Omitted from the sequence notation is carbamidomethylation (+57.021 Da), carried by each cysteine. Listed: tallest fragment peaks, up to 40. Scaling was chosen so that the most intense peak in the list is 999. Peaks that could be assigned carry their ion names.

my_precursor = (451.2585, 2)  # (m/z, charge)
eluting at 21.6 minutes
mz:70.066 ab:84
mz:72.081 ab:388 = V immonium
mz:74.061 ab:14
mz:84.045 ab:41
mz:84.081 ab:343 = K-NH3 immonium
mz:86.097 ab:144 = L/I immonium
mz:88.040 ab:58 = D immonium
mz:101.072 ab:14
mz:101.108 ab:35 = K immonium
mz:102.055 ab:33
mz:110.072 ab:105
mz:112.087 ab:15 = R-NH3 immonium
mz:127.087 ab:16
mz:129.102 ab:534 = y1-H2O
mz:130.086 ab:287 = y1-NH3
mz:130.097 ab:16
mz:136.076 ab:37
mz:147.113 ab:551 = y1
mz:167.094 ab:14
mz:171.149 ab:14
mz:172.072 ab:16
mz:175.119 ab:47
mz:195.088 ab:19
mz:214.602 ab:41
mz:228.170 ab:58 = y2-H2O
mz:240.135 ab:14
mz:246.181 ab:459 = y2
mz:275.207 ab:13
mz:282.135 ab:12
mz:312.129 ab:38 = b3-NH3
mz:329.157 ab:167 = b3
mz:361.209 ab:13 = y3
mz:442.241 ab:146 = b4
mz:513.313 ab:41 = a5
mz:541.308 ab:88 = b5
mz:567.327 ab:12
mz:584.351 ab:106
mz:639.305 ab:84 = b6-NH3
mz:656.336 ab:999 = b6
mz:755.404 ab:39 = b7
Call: RGDIVDVK (prob. 0.99)
Modified residues: none; Elemental formula: C38H68N12O13; Monoisotopic mass: 900.5029 Da; Precursor error: -0.5 ppm; Share of listed intensity explained: 87%; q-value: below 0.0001; Species: Dreissena polymorpha; Measured neutral mass: 900.502 Da; Order not shown by the fragments: R1-D3

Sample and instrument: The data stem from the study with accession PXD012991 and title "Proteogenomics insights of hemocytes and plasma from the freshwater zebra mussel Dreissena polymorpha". The sample was prepared from Dreissena polymorpha. Proteogenomic study of zebra mussel hemolymph combining RNA-seq-derived protein databases with shotgun proteomics to discover immune proteins in hemocytes and plasma. Four hemolymph-derived protein samples were analysed. Proteolysis: trypsin. MS/MS acquired on Q Exactive.